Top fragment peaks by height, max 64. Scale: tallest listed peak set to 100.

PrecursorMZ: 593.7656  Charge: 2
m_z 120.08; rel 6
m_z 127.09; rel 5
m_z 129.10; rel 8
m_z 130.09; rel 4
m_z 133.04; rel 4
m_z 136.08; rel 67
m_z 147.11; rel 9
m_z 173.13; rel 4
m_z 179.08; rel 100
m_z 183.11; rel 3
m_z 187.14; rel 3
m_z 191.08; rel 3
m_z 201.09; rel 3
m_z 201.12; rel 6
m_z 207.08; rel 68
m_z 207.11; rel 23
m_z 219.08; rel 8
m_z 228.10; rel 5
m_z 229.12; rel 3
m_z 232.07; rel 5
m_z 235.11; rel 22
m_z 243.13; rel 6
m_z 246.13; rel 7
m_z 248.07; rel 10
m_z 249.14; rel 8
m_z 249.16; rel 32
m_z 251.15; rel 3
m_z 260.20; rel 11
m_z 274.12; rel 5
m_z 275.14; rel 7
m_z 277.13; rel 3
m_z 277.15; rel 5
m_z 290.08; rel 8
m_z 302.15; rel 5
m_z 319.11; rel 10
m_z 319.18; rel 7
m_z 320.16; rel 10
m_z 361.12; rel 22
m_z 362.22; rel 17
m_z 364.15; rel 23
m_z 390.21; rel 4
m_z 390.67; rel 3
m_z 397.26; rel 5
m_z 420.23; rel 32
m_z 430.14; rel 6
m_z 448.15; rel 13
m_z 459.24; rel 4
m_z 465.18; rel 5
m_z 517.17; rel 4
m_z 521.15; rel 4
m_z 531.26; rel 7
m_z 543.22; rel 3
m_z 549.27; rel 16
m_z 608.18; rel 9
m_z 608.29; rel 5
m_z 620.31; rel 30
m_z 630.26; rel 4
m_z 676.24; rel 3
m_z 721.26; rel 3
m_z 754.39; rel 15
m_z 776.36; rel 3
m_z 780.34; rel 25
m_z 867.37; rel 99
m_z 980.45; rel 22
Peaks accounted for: 147.11 [y1 +K] | 260.20 [y2 +L] | 420.23 [y3 +C[Carbamidomethyl]] | 549.27 [y4 +E] | 275.14 [y4++] | 620.31 [y5 +A] | 780.34 [y6 +C[Carbamidomethyl]] | 390.67 [y6++] | 867.37 [y7 +S] | 980.45 [y8 +I] | 207.08 [b1 +[Carbamyl]-Y] | 320.16 [b2 +I] | 129.10 [y1-H2O] | 130.09 [y1-NH3] | 531.26 [y4-H2O] | 302.15 [b2-H2O] | 179.08 [a1] | 173.13 [internal IS-CO] | 183.11 [internal IS-H2O] | 201.09 [internal AE] | 201.12 [internal IS] | 232.07 [internal C[Carbamidomethyl]A] | 246.13 [internal C[Carbamidomethyl]L-CO] | 248.07 [internal SC[Carbamidomethyl]] | 274.12 [internal C[Carbamidomethyl]L] | 290.08 [internal EC[Carbamidomethyl]] | 319.11 [internal SC[Carbamidomethyl]A] | 361.12 [internal C[Carbamidomethyl]AE] | 448.15 [internal SC[Carbamidomethyl]AE] | 521.15 [internal C[Carbamidomethyl]AEC[Carbamidomethyl]] | 133.04 [C(cam) immonium] | 136.08 [Y immonium]
Suggested sequence: [Carbamyl]-YISC[Carbamidomethyl]AEC[Carbamidomethyl]LK
Estimated confidence: high, 99%
Molecular formula: C49H79N13O17S2
Calculated mass: 1185.5158 Da
Error: +0.7 ppm
Explained intensity: 71%
From protein: Integrin beta-2 (ITGB2, P05107)
Protein positions: 625-633
Neutral mass: 1185.517 Da

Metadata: In terms of species, the sample is from Homo sapiens. Conditions of this sample: clinical group: histologically normal; time: adult; material: monocytes; extract: basic reversed-phase peptide fractionation; method: basic reversed-phase fractionation, LTQ Orbitrap Elite; fraction: 20. enzyme=trypsin. The fragmentation method was HCD.